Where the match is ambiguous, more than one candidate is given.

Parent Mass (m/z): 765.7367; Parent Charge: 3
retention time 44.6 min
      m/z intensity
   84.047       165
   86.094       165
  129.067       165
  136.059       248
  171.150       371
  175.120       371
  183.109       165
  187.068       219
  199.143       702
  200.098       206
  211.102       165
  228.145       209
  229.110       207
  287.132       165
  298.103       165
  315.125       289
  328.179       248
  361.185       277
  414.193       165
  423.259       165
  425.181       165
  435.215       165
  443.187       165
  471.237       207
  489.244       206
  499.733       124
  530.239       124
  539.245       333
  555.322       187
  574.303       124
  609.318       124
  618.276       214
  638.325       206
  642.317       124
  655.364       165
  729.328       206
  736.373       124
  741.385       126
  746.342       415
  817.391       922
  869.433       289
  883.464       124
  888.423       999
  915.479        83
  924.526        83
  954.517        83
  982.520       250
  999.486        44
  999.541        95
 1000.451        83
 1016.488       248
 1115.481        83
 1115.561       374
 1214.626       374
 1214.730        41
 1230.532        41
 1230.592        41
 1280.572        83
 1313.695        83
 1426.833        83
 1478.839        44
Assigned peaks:
  175.120 y1 +R
  361.185 y3 +GE
  489.244 y4 +Q
  618.276 y5 +E
  746.342 y6 +Q
  817.391 y7 +A
  888.423 y8 +A
  1016.488 y9 +Q
  1115.561 y10 +V
  1214.626 y11 +V
  1313.695 y12 +V
  199.143 b2 +VV
  328.179 b3 +E
  555.322 b5 +VQ
  741.385 b7 +GE
  869.433 b8 +Q
  982.520 b9 +L
  1478.839 b14
  287.132 y2-NH3
  471.237 y4-H2O
  729.328 y6-NH3
  999.486 y9-NH3
  499.733 y9-H2O(2+)
  171.150 a2
  187.068 GE internal
  443.187 QGEQ internal
  84.047 Imm-E-H2O
  86.094 Imm-L/I
Ranked matches:
1) VVEVQGEQLVVVQAAQEQGER: firm, 99%
Chemical formula: C97H163N29O35
Calculated mass: 2294.1866 Da
Precursor mass error: +0.7 ppm
Share of listed intensity explained: 63%
Order not shown by the fragments: V4-Q5, G6-E7, G19-E20

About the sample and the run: The sample was digested using trypsin.